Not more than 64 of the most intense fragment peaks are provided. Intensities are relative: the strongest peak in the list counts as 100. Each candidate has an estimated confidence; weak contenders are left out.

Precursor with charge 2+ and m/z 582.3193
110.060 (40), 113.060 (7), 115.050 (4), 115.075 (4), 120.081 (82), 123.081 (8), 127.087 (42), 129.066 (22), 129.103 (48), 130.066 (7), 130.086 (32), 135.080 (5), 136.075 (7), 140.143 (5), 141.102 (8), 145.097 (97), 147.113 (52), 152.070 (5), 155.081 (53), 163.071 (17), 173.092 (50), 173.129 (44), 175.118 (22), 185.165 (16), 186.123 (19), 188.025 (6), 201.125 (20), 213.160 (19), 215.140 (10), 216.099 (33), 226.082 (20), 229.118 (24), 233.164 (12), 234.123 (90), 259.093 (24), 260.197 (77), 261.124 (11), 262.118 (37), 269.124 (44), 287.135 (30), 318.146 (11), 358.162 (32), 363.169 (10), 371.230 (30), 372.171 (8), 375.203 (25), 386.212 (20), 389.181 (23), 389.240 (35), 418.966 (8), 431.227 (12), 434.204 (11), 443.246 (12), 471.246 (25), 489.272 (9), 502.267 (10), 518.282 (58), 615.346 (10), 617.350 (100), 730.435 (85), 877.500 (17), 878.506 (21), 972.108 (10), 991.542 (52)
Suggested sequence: ATNFLVEQ(+0.98)IK
Posterior probability: 99%
Chemical formula: C53H86N12O17; Share of listed intensity explained: 73%; Bond coverage: 8 of 9; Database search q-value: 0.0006; Stretches of unproven order: A1-T2
Fragment ions:
110.060 40 ?
113.060 7 ?
115.050 4 ?
115.075 4 ?
120.081 82 Imm-F
123.081 8 ?
127.087 42 ?
129.066 22 ?
129.103 48 y1-18
130.066 7 ?
130.086 32 y1-17
135.080 5 ?
136.075 7 ?
140.143 5 ?
141.102 8 ?
145.097 97 a2
147.113 52 y1
152.070 5 ?
155.081 53 b2-18
163.071 17 ?
173.092 50 b2
173.129 44 ?
175.118 22 ?
185.165 16 internal-LV-28
186.123 19 ?
188.025 6 ?
201.125 20 internal-VE-28
213.160 19 internal-LV
215.140 10 ?
216.099 33 internal-TN
226.082 20 ?
229.118 24 internal-VE
233.164 12 ?
234.123 90 internal-NF-28
259.093 24 internal-EQ(+0.98)
260.197 77 y2
261.124 11 ?
262.118 37 internal-NF
269.124 44 b3-18
287.135 30 b3
318.146 11 ?
358.162 32 internal-VEQ(+0.98)
363.169 10 internal-TNF
371.230 30 y3-18
372.171 8 ?
375.203 25 internal-NFL
386.212 20 ?
389.181 23 ?
389.240 35 y3
418.966 8 ?
431.227 12 ?
434.204 11 b4
443.246 12 ?
471.246 25 internal-LVEQ(+0.98)
489.272 9 internal-FLVE
502.267 10 ?
518.282 58 y4
615.346 10 ?
617.350 100 y5
730.435 85 y6
877.500 17 y7
878.506 21 ?
972.108 10 ?
991.542 52 y8

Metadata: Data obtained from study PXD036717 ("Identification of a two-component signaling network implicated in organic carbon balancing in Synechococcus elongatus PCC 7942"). Species: Synechococcus elongatus PCC 7942 = FACHB-805. Recorded for this sample: strain: PCC 7942; material: cells; genotype: sucrose export strain (CscB-SPS); extract: streptavidin-enriched biotinylated proteins; comparison: ManS-APEX2 bait versus parent strain without fusion. The enzyme used for digestion was trypsin. Run on Q Exactive. The peak lists were processed by MaxQuant, which moves fragments of known charge to their 1+ m/z.